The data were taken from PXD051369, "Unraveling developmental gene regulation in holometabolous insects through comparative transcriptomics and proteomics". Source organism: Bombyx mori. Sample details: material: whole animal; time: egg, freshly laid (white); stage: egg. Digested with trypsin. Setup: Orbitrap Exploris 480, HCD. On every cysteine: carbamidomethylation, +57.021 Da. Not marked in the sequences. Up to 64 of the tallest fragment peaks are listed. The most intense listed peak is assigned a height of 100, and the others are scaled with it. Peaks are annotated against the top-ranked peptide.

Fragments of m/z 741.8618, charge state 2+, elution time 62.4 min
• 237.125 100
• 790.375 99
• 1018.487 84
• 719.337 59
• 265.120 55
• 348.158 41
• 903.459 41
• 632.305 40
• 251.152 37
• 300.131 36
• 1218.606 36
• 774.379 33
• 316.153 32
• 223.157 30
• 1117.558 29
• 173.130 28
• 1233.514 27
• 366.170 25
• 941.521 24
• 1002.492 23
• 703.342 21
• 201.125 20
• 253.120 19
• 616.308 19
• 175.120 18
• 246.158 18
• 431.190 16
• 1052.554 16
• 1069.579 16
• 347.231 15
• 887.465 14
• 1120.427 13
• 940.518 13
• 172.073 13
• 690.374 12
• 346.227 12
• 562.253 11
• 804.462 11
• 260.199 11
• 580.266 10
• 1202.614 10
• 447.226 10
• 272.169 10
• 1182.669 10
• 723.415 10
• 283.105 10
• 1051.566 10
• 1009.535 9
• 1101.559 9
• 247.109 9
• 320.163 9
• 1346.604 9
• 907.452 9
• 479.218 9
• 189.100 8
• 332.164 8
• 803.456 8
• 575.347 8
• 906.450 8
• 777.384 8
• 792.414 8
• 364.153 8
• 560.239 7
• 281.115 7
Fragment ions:
* 175.120 = y1
* 246.158 = y2
* 632.305 = y6
* 719.337 = y7
* 790.375 = y8
* 903.459 = y9
* 1018.487 = y10
* 1117.558 = y11
* 1218.606 = y12
* 265.120 = b2
* 366.170 = b3
* 580.266 = b5
* 247.109 = b2-18
* 348.158 = b3-18
* 447.226 = b4-18
* 562.253 = b5-18
* 237.125 = a2
* 173.130 = int(TV-28)
* 201.125 = int(TV)
* 316.153 = int(TVD)
* 479.218 = int(YTVD)
Shortlist:
1. TYTVDIASP[Oxidation]SGEAR 70%